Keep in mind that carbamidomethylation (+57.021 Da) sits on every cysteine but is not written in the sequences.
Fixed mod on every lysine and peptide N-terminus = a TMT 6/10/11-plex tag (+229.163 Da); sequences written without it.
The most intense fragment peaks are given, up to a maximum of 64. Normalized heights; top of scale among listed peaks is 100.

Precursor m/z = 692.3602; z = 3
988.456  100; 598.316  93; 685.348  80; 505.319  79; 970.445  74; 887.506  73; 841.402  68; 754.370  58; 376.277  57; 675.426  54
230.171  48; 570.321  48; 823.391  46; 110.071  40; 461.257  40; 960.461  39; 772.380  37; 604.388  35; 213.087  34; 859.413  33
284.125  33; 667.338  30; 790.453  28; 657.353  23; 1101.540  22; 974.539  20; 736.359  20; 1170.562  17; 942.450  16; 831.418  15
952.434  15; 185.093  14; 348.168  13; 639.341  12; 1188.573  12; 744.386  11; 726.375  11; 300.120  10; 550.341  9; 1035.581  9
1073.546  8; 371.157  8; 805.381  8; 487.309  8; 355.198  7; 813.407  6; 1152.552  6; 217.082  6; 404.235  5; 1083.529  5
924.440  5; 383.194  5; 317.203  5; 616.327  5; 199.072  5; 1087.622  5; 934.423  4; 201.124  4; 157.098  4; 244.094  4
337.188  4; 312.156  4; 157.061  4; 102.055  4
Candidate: SSGHSSSELSPDAVEK (near certain, 99%)
Modified residues: only the fixed ones | Chemical formula: C81[13C]8H145N21[15N]2O33 | Monoisotopic mass: 2074.0584 Da | Precursor mass error: +0.2 ppm | Matched intensity: 87% | Protein's organism: Homo sapiens | Neutral mass: 2074.059 Da | Order taken from the database: none
Fragment assignments: 102.055 [immonium E] | 110.071 [immonium H] | 157.098 [int(SP-CO)] | 185.093 [int(SP)] | 199.072 [int(SE-H2O)] | 201.124 [int(LS)] | 213.087 [int(PD)] | 217.082 [int(SE)] | 230.171 [intact tag] | 284.125 [int(PDA)] | 300.120 [int(SPD)] | 317.203 [b1+] | 371.157 [int(SPDA)] | 376.277 [y1+] | 383.194 [int(PDAV)] | 404.235 [b2+] | 461.257 [b3+] | 487.309 [y2-H2O+] | 505.319 [y2+] | 570.321 [a4+] | 598.316 [b4+] | 604.388 [y3+] | 657.353 [a5+] | 667.338 [b5-H2O+] | 675.426 [y4+] | 685.348 [b5+] | 744.386 [a6+] | 754.370 [b6-H2O+] | 772.380 [b6+] | 790.453 [y5+] | 831.418 [a7+] | 841.402 [b7-H2O+] | 859.413 [b7+] | 887.506 [y6+] | 960.461 [a8+] | 970.445 [b8-H2O+] | 974.539 [y7+] | 988.456 [b8+] | 1073.546 [a9+] | 1083.529 [b9-H2O+] | 1087.622 [y8+] | 1101.540 [b9+] | 1170.562 [b10-H2O+] | 1188.573 [b10+]

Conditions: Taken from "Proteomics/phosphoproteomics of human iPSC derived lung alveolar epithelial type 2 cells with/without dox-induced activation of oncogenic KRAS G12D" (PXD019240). The specimen is from Homo sapiens. Sample conditions: strain: iPSC line with NKX2-1 GFP and SFTPC tdTomato reporters; material: iPSC-derived alveolar epithelial type 2 cells; genotype: doxycycline-inducible KRAS G12D in AAVS1; extract: whole proteome; tmt mix: doxycycline vs vehicle. The proteins were cleaved with trypsin. Data were collected on Q Exactive HF-X. Where isotope peaks gave a fragment's charge, it was converted to its singly charged m/z.